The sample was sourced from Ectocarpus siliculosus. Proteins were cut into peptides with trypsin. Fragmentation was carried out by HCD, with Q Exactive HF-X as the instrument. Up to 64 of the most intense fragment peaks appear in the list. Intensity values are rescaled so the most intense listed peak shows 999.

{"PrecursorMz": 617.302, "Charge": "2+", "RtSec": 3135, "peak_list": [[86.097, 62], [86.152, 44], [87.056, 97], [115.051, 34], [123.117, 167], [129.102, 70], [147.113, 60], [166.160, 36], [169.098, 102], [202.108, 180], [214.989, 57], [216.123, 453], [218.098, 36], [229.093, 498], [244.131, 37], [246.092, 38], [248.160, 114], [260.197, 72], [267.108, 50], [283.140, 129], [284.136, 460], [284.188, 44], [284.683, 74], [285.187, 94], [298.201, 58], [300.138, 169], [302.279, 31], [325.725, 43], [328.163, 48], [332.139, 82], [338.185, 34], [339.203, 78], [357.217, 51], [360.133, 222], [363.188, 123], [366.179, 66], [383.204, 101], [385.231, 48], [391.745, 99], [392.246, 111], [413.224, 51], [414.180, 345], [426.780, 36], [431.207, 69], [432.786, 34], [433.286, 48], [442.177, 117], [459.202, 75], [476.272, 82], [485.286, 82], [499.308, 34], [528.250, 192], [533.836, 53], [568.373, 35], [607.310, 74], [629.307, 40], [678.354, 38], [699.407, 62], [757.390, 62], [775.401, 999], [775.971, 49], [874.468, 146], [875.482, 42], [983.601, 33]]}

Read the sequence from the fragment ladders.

Precursor at m/z 617.302 and 2+, hence neutral mass 1232.589 Da.

Here is the y series, read from the C-terminus and starting from water plus a proton (19.018):
y1 147.113: +128.095 = K
y2 248.160: +101.047 = T
y3 363.188: +115.028 = D
y4 476.272: +113.084 = L/I
y5 607.310: +131.038 = M
y6 678.354: +71.044 = A
y7 775.401: +97.047 = P
y8 874.468: +99.067 = V
The gap from the last y ion to the whole peptide (MH+) is 359.13, which corresponds to a gap (residues unknown)

We read the b series from the N-terminus, starting from a proton (1.007):
b? 115.051: +114.044 = tentatively N, or G + G
b? 229.093: +114.042 = N
b? 360.133: +131.040 = M
b? 459.202: +99.069 = V

The steps fix <114.044>NMVPAMLDTK, where a mass stands for residues that they leave open. L is written for L/I.

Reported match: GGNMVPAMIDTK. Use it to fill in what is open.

- GG: calculated 114.043, observed 114.044
Peptide mass: 1232.589 Da (calculated).

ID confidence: confident, 99%
Explained peaks:
| m/z | ion |
|---|---|
| 147.113 | y1 |
| 248.160 | y2 |
| 363.188 | y3 |
| 476.272 | y4 |
| 607.310 | y5 |
| 678.354 | y6 |
| 775.401 | y7 |
| 874.468 | y8 |
| 115.051 | b2 |
| 229.093 | b3 |
| 360.133 | b4 |
| 459.202 | b5 |
| 129.102 | y1-H2O |
| 757.390 | y7-H2O |
| 442.177 | b5-NH3 |
| 87.056 | a2 |
| 332.139 | a4 |
| 431.207 | a5 |
| 300.138 | internal PAM |
| 413.224 | internal PAMI |
| 528.250 | internal PAMID |
| 86.097 | imm L/I |